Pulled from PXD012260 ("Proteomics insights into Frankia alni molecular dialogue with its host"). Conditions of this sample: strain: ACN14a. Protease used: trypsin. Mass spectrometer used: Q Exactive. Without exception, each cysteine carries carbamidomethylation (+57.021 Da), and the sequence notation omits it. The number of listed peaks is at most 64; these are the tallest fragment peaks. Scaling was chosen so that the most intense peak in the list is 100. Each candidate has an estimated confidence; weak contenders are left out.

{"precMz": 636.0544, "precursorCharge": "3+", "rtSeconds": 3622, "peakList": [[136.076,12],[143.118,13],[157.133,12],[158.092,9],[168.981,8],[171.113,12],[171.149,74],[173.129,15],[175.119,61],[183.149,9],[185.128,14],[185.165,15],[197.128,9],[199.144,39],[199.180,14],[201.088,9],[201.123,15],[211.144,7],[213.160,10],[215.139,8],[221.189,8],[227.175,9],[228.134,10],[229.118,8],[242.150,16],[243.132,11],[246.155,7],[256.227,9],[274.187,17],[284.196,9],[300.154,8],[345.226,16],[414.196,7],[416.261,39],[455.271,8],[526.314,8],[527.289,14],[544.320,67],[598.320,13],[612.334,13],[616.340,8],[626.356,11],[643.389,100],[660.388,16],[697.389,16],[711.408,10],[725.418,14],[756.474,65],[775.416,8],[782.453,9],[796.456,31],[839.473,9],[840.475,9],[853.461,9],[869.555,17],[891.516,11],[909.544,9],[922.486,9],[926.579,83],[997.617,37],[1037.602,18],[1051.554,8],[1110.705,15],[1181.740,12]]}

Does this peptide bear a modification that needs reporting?
No, nothing to report.

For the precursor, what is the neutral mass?
1905.141 Da, where the mass equals 3 times (m/z − 1.00728).

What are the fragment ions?
643.389: y6, 926.579: y9, 171.149: a2, 544.320: y5, 756.474: y7, 175.119: y1, 416.261: y4, 199.144: b2, 997.617: y10, 796.456: b9, 1037.602: b12, 274.187: y2, 869.555: y8, 345.226: y3, 242.150: internal-LAG, 1110.705: y11, 201.123: internal-DL-CO, 185.165: internal-LV-CO, 199.180: internal-LL-CO, 185.128: internal-LA, 527.289: y5-NH3, 725.418: b8, 143.118: internal-GL-CO, 612.334: b7, 171.113: internal-GL, 1181.740: y12, 157.133: internal-LA-CO, 626.356: y6-NH3, 228.134: internal-VQ, 213.160: internal-LV, 158.092: y1-NH3, 909.544: b10, 227.175: internal-LL, 284.196: internal-GLL, 229.118: internal-DL, 300.154: internal-ADL

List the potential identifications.
VVGGADLLALAGLLVQAAVR, confident

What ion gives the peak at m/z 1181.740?
That peak, m/z 1181.740, is y12: the last 12 residues (ALAGLLVQAAVR), charge 1+.

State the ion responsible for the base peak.
Ion: y6. m/z: 643.389. Corresponds to the last 6 residues (VQAAVR), charge 1+.

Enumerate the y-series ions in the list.
y1, y2, y3, y4, y5, y6, y7, y8, y9, y10, y11 and y12.